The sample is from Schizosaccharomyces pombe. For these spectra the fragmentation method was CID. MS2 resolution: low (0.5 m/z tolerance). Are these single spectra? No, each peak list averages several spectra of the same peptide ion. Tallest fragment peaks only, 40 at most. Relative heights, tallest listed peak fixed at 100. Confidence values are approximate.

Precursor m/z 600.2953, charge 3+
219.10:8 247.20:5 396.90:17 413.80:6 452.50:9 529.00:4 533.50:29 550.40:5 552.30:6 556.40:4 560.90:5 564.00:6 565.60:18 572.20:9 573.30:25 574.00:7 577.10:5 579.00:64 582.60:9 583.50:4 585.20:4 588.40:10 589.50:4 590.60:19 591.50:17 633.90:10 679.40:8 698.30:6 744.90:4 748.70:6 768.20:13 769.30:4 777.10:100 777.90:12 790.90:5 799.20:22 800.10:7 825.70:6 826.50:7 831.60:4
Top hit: M(ox)VGTKPEDVM(ox)QVSFAK [0.99]
Monoisotopic mass: 1797.8641 Da
Explained intensity: 40%
Bonds covered: 7 of 15
Source protein: Type 2A phosphatase activator tip41 (tip41, Q9USK5)
Protein positions: 68-83
Stretches of unproven order: M1-V2, P6-V9, Q11-V12, S13-K16
Matched peaks: 452.50 = y4, 679.40 = y6 +QV, 413.80 = y7++ +M(ox), 633.90 = y11++, 698.30 = y12++ +K, 748.70 = y13++ +T, 777.10 = y14++ +G, 247.20 = b2 +M(ox)V, 533.50 = b5 +GTK, 560.90 = b10++, 768.20 = y14-H2O++, 219.10 = a2